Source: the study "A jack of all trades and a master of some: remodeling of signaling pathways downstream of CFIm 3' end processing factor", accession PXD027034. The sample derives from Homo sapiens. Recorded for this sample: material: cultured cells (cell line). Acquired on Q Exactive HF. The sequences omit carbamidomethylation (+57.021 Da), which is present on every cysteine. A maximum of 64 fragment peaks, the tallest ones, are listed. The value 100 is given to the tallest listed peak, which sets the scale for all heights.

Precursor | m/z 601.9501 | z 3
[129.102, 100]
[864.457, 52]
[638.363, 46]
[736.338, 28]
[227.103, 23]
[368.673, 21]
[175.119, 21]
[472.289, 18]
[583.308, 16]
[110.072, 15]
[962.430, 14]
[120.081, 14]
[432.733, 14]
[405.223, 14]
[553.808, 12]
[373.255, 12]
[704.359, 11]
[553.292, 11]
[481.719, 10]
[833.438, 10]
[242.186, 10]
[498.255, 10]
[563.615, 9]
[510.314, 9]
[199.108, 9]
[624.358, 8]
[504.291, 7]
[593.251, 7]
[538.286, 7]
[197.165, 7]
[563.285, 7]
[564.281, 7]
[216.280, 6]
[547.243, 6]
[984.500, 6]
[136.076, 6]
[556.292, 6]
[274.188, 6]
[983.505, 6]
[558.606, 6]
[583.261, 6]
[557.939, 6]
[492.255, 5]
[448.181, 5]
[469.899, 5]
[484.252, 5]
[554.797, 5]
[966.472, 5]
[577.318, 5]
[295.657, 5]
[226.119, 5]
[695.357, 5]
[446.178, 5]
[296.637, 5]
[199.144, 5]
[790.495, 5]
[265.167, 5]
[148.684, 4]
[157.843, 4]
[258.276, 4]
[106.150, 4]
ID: none found